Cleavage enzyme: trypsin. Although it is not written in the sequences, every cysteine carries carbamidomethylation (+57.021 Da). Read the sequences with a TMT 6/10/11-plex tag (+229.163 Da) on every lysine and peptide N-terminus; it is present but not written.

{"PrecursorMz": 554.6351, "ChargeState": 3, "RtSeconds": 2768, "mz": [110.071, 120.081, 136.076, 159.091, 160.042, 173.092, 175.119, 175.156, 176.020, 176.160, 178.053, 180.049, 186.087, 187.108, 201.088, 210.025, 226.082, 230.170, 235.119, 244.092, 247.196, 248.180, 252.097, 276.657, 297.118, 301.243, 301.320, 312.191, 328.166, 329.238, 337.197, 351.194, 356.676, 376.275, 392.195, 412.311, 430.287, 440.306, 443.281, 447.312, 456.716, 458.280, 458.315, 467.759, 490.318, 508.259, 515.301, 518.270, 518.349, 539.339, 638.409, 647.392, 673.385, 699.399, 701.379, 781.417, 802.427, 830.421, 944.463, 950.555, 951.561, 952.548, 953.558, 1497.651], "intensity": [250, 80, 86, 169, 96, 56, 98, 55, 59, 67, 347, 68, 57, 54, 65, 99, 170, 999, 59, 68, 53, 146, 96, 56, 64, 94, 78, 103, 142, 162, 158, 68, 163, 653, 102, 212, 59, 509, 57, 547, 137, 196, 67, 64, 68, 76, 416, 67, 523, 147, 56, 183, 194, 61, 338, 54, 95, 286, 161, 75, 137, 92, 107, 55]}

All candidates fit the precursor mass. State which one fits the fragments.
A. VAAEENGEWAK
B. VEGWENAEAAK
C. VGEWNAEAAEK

(B)

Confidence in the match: high
Interpreted peaks: 376.28 -> y1, 447.31 -> y2, 518.35 -> y3, 647.39 -> y4, 329.24 -> b1, 458.28 -> b2, 515.30 -> b3, 701.38 -> b4, 830.42 -> b5, 944.46 -> b6, 301.24 -> a1, 430.29 -> a2, 673.39 -> a4, 802.43 -> a5, 159.09 -> imm(W), 230.17 -> cleaved tag